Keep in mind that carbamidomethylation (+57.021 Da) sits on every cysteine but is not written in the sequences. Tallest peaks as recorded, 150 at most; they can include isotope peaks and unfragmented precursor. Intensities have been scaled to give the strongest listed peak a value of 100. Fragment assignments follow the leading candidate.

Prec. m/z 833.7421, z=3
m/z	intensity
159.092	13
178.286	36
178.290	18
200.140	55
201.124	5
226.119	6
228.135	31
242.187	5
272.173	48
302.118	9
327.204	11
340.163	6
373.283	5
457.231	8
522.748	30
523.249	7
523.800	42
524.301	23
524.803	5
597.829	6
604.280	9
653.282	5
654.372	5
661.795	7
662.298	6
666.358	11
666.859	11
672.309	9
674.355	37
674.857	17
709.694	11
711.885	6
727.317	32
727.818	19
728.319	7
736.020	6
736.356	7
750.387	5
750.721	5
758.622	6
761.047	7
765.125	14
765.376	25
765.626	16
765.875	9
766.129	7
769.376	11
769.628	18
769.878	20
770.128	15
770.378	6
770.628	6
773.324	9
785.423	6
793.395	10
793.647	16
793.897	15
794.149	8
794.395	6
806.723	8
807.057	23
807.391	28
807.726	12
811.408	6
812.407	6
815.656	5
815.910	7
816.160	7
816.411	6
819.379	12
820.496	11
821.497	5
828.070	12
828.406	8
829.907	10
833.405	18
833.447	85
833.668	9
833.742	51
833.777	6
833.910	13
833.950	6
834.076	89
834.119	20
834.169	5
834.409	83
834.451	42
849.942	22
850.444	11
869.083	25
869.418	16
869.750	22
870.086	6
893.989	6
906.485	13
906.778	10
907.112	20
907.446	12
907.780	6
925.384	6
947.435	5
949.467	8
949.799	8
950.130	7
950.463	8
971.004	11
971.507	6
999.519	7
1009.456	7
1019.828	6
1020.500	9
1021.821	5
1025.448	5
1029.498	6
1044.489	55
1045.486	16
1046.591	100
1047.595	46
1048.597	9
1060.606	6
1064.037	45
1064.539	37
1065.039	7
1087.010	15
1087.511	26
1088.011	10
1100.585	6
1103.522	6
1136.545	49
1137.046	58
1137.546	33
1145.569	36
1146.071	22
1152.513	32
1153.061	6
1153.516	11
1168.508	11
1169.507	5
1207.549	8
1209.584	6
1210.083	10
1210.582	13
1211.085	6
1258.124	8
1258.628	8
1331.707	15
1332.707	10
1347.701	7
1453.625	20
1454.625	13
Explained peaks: y3 = 373.283 | y7 = 820.496 | y9 = 1046.591 | y9^2 = 523.800 | y12 = 1331.707 | y12^2 = 666.358 | y14^2 = 811.408 | y18^2 = 1029.498 | y19^2 = 1087.010 | y20^2 = 1136.545 | b2 = 228.135 | b3 = 327.204 | b9 = 1025.448 | b10 = 1168.508 | b12^2 = 661.795 | b13 = 1453.625 | b13^2 = 727.317 | y2-H2O = 242.187 | b12-NH3^2 = 653.282 | a2 = 200.140 | prec-CH4SO^3 = 812.407 | prec-NH3^3 = 828.070 | prec^3 = 833.742 | y9^2 iso1 = 524.301 | y9^2 iso2 = 524.803 | b12^2 iso1 = 662.298 | y12^2 iso1 = 666.859 | b13^2 iso1 = 727.818 | b13^2 iso2 = 728.319 | y7 iso1 = 821.497 | prec-NH3^3 iso1 = 828.406 | y9 iso1 = 1047.595 | y9 iso2 = 1048.597 | y19^2 iso1 = 1087.511 | y19^2 iso2 = 1088.011 | y20^2 iso1 = 1137.046 | y20^2 iso2 = 1137.546 | b10 iso1 = 1169.507 | y12 iso1 = 1332.707 | b13 iso1 = 1454.625
Leading candidate: NIVDGNHQM(ox)E(me)PGMPESFNVLLK (prob. 20%); NIVDGNHQME(me)P(ox)GMPESFNVLLK (prob. 10%); NIVDGNHQME(me)PGM(ox)PESFNVLLK (prob. 10%)

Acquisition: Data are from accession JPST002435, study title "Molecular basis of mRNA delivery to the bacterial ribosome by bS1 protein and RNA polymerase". Taxon: Escherichia coli. Experimental condition: fraction: peptide SEC fraction 7. Digestion protease: trypsin. Spectra from Orbitrap Fusion Lumos, fragmentation method HCD.